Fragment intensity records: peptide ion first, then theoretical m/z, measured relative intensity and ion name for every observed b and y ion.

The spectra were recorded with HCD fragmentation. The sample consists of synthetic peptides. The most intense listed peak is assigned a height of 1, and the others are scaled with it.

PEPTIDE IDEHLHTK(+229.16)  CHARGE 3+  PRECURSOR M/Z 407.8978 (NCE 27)
229.118 = 0.090 <b2>
376.276 = 0.180 <y1>
432.766 = 0.130 <y5 2+>
477.323 = 0.150 <y2>
495.220 = 0.090 <b4>
497.288 = 0.160 <y6 2+>
554.801 = 1.000 <y7 2+>
614.382 = 0.200 <y3>
727.466 = 0.070 <y4>

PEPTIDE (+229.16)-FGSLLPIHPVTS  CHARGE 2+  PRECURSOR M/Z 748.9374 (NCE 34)
207.098 = 0.150 <y2>
306.166 = 0.030 <y3>
377.239 = 0.040 <b1>
403.219 = 0.520 <y4>
434.260 = 0.030 <b2>
521.292 = 0.090 <b3>
540.278 = 0.100 <y5>
547.832 = 0.470 <b8 2+>
596.358 = 0.120 <b9 2+>
634.376 = 0.320 <b4>
645.892 = 0.170 <b10 2+>
696.416 = 0.040 <b11 2+>
747.460 = 1.000 <b5>
750.414 = 0.060 <y7>
844.513 = 0.130 <b6>
957.597 = 0.710 <b7>
1094.656 = 0.280 <b8>

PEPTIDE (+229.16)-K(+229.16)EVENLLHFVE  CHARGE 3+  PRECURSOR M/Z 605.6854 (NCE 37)
148.060 = 0.020 <y1>
247.129 = 0.020 <y2>
358.739 = 0.040 <b2 2+>
408.273 = 0.030 <b3 2+>
472.794 = 0.080 <b4 2+>
529.816 = 0.640 <b5 2+>
531.256 = 0.020 <y4>
586.358 = 1.000 <b6 2+>
642.900 = 0.710 <b7 2+>
711.429 = 0.030 <b8 2+>
1058.625 = 0.020 <b5>
1171.709 = 0.020 <b6>
1284.793 = 0.020 <b7>

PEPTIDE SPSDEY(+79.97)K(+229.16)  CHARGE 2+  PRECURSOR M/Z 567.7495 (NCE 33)
185.092 = 0.340 <b2>
272.124 = 0.100 <b3>
376.276 = 0.310 <y1>
387.151 = 0.130 <b4>
432.191 = 0.080 <y4 2+>
475.707 = 0.150 <y5 2+>
516.194 = 0.070 <b5>
524.234 = 1.000 <y6 2+>
619.305 = 0.410 <y2>
748.348 = 0.160 <y3>
863.375 = 0.390 <y4>
950.407 = 0.490 <y5>

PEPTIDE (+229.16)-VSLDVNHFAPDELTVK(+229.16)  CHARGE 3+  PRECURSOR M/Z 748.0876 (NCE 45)
329.239 = 0.210 <b1>
376.276 = 0.400 <y1>
416.271 = 0.190 <b2>
475.344 = 0.130 <y2>
497.780 = 0.040 <b7 2+>
529.355 = 0.110 <b3>
576.392 = 0.140 <y3>
644.382 = 1.000 <b4>
689.476 = 0.040 <y4>
743.450 = 0.270 <b5>
777.393 = 0.020 <b12 2+>
818.518 = 0.030 <y5>
857.493 = 0.450 <b6>
933.545 = 0.010 <y6>
994.552 = 0.010 <b7>
1030.598 = 0.020 <y7>

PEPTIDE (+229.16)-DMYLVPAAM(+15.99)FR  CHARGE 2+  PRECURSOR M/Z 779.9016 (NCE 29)
175.119 = 0.870 <y1>
322.187 = 0.100 <y2>
345.197 = 0.790 <b1>
476.238 = 0.360 <b2>
611.297 = 0.170 <y5>
639.301 = 0.460 <b3>
708.350 = 0.320 <y6>
752.385 = 0.920 <b4>
851.453 = 1.000 <b5>
920.502 = 0.190 <y8>
1019.543 = 0.130 <b7>
1083.566 = 0.110 <y9>
1090.580 = 0.130 <b8>
1214.606 = 0.090 <y10>

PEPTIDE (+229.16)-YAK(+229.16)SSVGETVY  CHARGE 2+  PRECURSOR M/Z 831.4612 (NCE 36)
182.081 = 0.040 <y1>
281.150 = 0.030 <y2>
393.234 = 0.100 <b1>
464.271 = 0.060 <b2>
498.300 = 0.240 <b5 2+>
547.834 = 0.160 <b6 2+>
576.345 = 0.220 <b7 2+>
640.866 = 1.000 <b8 2+>
691.390 = 0.760 <b9 2+>
740.924 = 0.170 <b10 2+>
821.529 = 0.040 <b3>
908.561 = 0.060 <b4>
995.593 = 0.080 <b5>
1151.682 = 0.050 <b7>
1198.652 = 0.040 <y9>
1269.689 = 0.050 <y10>
1280.725 = 0.080 <b8>
1381.773 = 0.020 <b9>

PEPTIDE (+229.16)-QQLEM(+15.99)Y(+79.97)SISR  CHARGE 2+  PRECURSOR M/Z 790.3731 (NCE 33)
175.119 = 0.690 <y1>
262.151 = 0.520 <y2>
358.229 = 1.000 <b1>
375.235 = 0.110 <y3>
462.267 = 0.120 <y4>
486.287 = 0.640 <b2>
599.371 = 0.460 <b3>
705.297 = 0.140 <y5>
728.414 = 0.710 <b4>
852.332 = 0.150 <y6>
875.449 = 0.140 <b5>
981.375 = 0.070 <y7>
1094.459 = 0.130 <y8>
1205.511 = 0.210 <b7>
1318.595 = 0.090 <b8>
1405.627 = 0.110 <b9>

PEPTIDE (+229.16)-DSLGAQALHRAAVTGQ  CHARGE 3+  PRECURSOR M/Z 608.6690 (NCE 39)
147.076 = 0.840 <y1>
204.098 = 0.490 <y2>
305.146 = 0.100 <y3>
345.197 = 0.330 <b1>
420.228 = 0.030 <y8 2+>
432.229 = 0.360 <b2>
545.313 = 0.290 <b3>
561.809 = 0.070 <b9 2+>
602.335 = 1.000 <b4>
639.859 = 0.240 <b10 2+>
673.372 = 0.510 <b5>
675.378 = 0.310 <b11 2+>
696.889 = 0.330 <y14 2+>
702.389 = 0.200 <y7>
710.897 = 0.510 <b12 2+>
760.431 = 0.150 <b13 2+>
801.430 = 0.260 <b6>
810.955 = 0.030 <b14 2+>
839.448 = 0.250 <y8>
872.468 = 0.200 <b7>
952.532 = 0.090 <y9>
985.552 = 0.100 <b8>
1023.569 = 0.070 <y10>
1122.610 = 0.020 <b9>
1151.628 = 0.010 <y11>

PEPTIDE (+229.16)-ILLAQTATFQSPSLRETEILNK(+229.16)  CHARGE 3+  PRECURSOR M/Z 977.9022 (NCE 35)
343.254 = 1.000 <b1>
376.276 = 0.524 <y1>
456.338 = 0.762 <b2>
490.319 = 0.286 <y2>
569.422 = 0.667 <b3>
603.403 = 0.286 <y3>
640.460 = 0.381 <b4>
716.487 = 0.143 <y4>
764.948 = 0.143 <y11 2+>
768.518 = 0.333 <b5>
808.464 = 0.143 <y12 2+>
845.529 = 0.095 <y5>
869.566 = 0.143 <b6>
872.494 = 0.143 <y13 2+>
940.603 = 0.095 <b7>
946.028 = 0.524 <y14 2+>
996.552 = 0.286 <y15 2+>
1032.070 = 0.238 <y16 2+>
1041.651 = 0.095 <b8>
1075.620 = 0.143 <y7>
1082.594 = 0.333 <y17 2+>
1108.610 = 0.143 <b18 2+>
1146.624 = 0.333 <y18 2+>
1182.142 = 0.619 <y19 2+>
1221.694 = 0.095 <b20 2+>
1238.684 = 0.524 <y20 2+>
1278.715 = 0.143 <b21 2+>
1295.226 = 0.667 <y21 2+>

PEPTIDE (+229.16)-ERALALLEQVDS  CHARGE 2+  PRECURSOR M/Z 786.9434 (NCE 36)
106.050 = 0.020 <y1>
221.077 = 0.100 <y2>
320.145 = 0.020 <y3>
359.213 = 0.020 <b1>
442.282 = 0.210 <b6 2+>
498.824 = 0.280 <b7 2+>
515.314 = 0.030 <b2>
563.345 = 0.750 <b8 2+>
586.351 = 0.010 <b3>
627.374 = 1.000 <b9 2+>
676.909 = 0.120 <b10 2+>
699.435 = 0.030 <b4>
734.422 = 0.340 <b11 2+>
770.472 = 0.060 <b5>
883.556 = 0.110 <b6>
996.640 = 0.080 <b7>
1125.683 = 0.190 <b8>
1253.741 = 0.080 <b9>

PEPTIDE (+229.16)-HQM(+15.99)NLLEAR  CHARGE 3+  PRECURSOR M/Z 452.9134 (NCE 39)
175.119 = 0.340 <y1>
184.118 = 0.130 <b1 2+>
246.156 = 0.730 <y2>
248.147 = 0.720 <b2 2+>
321.665 = 0.330 <b3 2+>
367.229 = 1.000 <b1>
375.199 = 0.510 <y3>
378.687 = 0.310 <b4 2+>
435.229 = 0.050 <b5 2+>
488.283 = 0.740 <y4>
495.288 = 0.360 <b2>
601.367 = 0.220 <y5>
642.323 = 0.040 <b3>
715.410 = 0.230 <y6>
756.366 = 0.070 <b4>
862.445 = 0.010 <y7>